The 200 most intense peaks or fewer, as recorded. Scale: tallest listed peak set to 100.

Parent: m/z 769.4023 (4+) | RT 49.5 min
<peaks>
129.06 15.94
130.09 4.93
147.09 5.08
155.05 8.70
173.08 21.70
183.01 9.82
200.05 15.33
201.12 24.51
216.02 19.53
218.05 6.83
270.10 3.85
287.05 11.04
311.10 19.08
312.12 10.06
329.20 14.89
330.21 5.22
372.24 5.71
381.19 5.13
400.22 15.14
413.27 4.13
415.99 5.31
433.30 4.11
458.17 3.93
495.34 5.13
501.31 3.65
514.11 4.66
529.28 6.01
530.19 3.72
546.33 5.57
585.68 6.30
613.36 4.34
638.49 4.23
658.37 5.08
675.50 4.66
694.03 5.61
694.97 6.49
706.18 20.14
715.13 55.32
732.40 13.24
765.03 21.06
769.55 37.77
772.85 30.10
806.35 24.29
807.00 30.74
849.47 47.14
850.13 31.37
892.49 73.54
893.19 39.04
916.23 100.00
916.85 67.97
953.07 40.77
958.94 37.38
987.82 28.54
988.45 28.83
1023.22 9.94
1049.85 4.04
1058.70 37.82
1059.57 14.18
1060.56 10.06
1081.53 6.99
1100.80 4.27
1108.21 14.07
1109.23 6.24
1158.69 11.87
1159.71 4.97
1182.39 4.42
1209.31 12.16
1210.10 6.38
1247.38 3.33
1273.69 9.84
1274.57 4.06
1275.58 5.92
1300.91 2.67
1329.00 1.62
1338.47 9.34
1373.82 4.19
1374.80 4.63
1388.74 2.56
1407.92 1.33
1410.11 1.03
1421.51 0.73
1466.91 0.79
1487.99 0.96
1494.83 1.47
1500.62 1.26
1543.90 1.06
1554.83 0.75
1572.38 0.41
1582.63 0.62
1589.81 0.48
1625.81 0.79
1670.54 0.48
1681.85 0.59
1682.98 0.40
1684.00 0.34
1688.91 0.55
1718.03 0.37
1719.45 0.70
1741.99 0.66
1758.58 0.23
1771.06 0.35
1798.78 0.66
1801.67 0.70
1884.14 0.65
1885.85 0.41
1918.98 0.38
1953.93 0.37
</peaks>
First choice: LSQAEETTVAQAKETVLSQAKEGELSQAK (almost certain, 99%)
Modified residues: none
Molecular formula: C129H220N36O50
Precursor error: +0.7 ppm
Organism: Mus musculus
Observed mass: 3073.580 Da
Residues whose order the peaks leave open: Q11-V16, S18-A20, K21-E22, S26-Q27
Fragment annotation: y1-H2O 129.06, y1 147.09, a2 173.08, b2-H2O 183.01, y2-H2O 200.05, b2 201.12, y2 218.05, b3-H2O 311.10, b3 329.20, a4 372.24, b4 400.22, y4 433.30, y9(2+) 495.34, a5 501.31, y5 546.33, y12(2+) 638.49, y6 675.50, y13(2+) 694.97, y20(3+) 706.18, y7 732.40, parent-H2O(4+) 765.03, y22(3+) 772.85, y24(3+) 849.47, y25(3+) 892.49, y26(3+) 916.23, b27(3+) or y27-H2O(3+) 953.07, y18(2+) or y27(3+) 958.94, y28(3+) 987.82, y19(2+) 1023.22, y20(2+) 1058.70, y21(2+) 1108.21, y22(2+) or b11 1158.69, y23(2+) 1209.31, y24(2+) 1273.69, y12 1275.58, y25(2+) 1338.47, y26(2+) 1373.82, y13 1388.74

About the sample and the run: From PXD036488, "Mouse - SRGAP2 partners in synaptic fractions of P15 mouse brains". Sample organism: Mus musculus. Recorded for this sample: strain: Swiss; material: brain synaptic membrane fraction; time: postnatal day 15; extract: co-immunoprecipitation, on-bead tryptic digest. Digestion of the proteins employed trypsin. Fragment spectra were generated by HCD and measured on Orbitrap Fusion. Low-resolution MS/MS; allow 0.5 m/z on fragment masses.